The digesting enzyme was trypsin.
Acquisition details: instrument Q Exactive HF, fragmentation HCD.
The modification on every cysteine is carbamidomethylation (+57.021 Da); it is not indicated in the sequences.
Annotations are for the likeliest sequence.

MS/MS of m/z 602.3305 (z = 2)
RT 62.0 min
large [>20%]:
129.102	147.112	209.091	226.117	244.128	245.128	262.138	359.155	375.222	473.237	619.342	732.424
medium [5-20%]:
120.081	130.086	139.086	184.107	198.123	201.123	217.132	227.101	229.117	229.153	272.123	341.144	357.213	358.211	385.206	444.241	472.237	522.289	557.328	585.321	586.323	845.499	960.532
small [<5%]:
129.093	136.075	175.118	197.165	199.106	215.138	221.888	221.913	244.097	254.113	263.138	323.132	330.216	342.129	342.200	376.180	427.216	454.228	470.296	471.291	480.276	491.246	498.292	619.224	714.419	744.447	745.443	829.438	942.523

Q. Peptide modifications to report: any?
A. None to report.

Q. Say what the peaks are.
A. immonium F at 120.081, y(1)-H2O at 129.102, y(1)-NH3 at 130.086, y(1) at 147.112, internal DI-CO at 201.123, internal PF-CO at 217.132, b(2)-H2O at 226.117, b(2)-NH3 at 227.101, internal DI at 229.117, b(2) at 244.128, internal PF at 245.128, y(2) at 262.138, b(3)-H2O at 341.144, b(3)-NH3 at 342.129, internal DII at 342.200, y(3)-H2O at 357.213, internal IPF at 358.211, b(3) at 359.155, y(3) at 375.222, a(4) at 444.241, b(4)-H2O at 454.228, internal KDII at 470.296, internal IIPF at 471.291, b(4) at 472.237, internal PFID at 473.237, y(4) at 522.289, a(5) at 557.328, b(5) at 585.321, y(5) at 619.342, y(6)-H2O at 714.419, y(6) at 732.424, b(7) at 829.438, b(8) at 942.523, y(8) at 960.532

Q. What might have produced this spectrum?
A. DKDIIPFIDK [0.99]

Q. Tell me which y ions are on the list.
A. y1, y2, y3, y4, y5, y6 and y8.

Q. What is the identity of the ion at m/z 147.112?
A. What appears at m/z 147.112 is y(1), namely the last residue (K), charge 1+.

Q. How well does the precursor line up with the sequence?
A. Theoretical m/z = 602.3346, thus error = -6.8 ppm.